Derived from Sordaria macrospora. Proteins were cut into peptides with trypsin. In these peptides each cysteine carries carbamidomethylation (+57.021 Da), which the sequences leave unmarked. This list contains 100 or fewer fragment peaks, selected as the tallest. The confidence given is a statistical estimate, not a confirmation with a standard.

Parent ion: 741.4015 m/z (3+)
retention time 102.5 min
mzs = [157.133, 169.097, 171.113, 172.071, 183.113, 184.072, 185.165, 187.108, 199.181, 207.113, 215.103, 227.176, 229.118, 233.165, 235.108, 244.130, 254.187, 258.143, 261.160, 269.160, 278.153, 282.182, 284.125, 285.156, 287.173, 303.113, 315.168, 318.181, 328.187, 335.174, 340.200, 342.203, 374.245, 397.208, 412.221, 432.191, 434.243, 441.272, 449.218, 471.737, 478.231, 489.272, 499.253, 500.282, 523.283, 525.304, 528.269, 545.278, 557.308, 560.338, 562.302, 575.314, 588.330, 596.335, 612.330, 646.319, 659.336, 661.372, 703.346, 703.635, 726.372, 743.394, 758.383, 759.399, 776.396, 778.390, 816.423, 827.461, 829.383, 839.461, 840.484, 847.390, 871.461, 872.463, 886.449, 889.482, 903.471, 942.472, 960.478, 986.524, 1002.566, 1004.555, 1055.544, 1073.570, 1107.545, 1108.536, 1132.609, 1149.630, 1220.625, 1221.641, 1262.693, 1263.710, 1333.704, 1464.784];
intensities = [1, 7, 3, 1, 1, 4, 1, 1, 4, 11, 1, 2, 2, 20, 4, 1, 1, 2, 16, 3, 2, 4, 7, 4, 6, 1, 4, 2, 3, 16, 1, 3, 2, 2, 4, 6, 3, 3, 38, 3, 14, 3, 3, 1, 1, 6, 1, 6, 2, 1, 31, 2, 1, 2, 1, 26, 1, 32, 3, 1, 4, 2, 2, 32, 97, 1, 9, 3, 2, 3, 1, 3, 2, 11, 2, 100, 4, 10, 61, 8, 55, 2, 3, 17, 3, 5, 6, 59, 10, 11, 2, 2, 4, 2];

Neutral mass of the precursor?
2221.183 Da, from (m/z − 1.00728) × 3.

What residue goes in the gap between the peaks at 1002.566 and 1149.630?
Difference 147.064, in line with phenylalanine (F) (residue mass 147.068).

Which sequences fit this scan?
SFKDPAIGSGIFLLDVLNGMK
P(correct): 0.99

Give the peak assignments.
169.10 -> int(PA), 171.11 -> int(IG), 172.07 -> int(NG), 187.11 -> int(DV-CO), 199.18 -> int(LL-CO), 207.11 -> a2+, 215.10 -> int(DV), 227.18 -> int(LL), 229.12 -> int(LD), 233.17 -> int(IF-CO), 235.11 -> b2+, 244.13 -> int(KD), 258.14 -> int(IGS), 261.16 -> int(IF), 278.15 -> y2+, 282.18 -> int(PAI), 284.13 -> int(DPA), 285.16 -> int(LNG), 303.11 -> int(NGM), 315.17 -> int(IGSG), 318.18 -> int(GIF), 328.19 -> int(LDV), 335.17 -> y3+, 342.20 -> int(LLD), 374.25 -> int(IFL), 397.21 -> int(DPAI), 412.22 -> int(KDPA), 432.19 -> y4-NH3+, 441.27 -> int(LLDV), 449.22 -> y4+, 471.74 -> b10-H2O++, 478.23 -> b4+, 489.27 -> int(FLLD), 545.28 -> y5-NH3+, 562.30 -> y5+, 575.31 -> y10++, 646.32 -> b6+, 661.37 -> y6+, 758.38 -> y7-H2O+, 759.40 -> b7+, 776.40 -> y7+, 816.42 -> b8+, 871.46 -> y8-H2O+, 872.46 -> y8-NH3+, 889.48 -> y8+, 942.47 -> b10-H2O+, 960.48 -> b10+, 1002.57 -> y9+, 1055.54 -> b11-H2O+, 1073.57 -> b11+, 1132.61 -> y10-NH3+, 1149.63 -> y10+, 1220.63 -> b12+, 1333.70 -> b13+

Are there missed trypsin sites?
Cleavage did not occur after K3; the total is 1.

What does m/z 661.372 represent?
At m/z 661.372 the ion is y6+, which denotes the last 6 residues (VLNGMK), charge 1+.

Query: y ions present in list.
y2, y3, y4, y5, y6, y7, y8, y9 and y10.

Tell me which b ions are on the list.
b2, b4, b6, b7, b8, b10, b11, b12 and b13.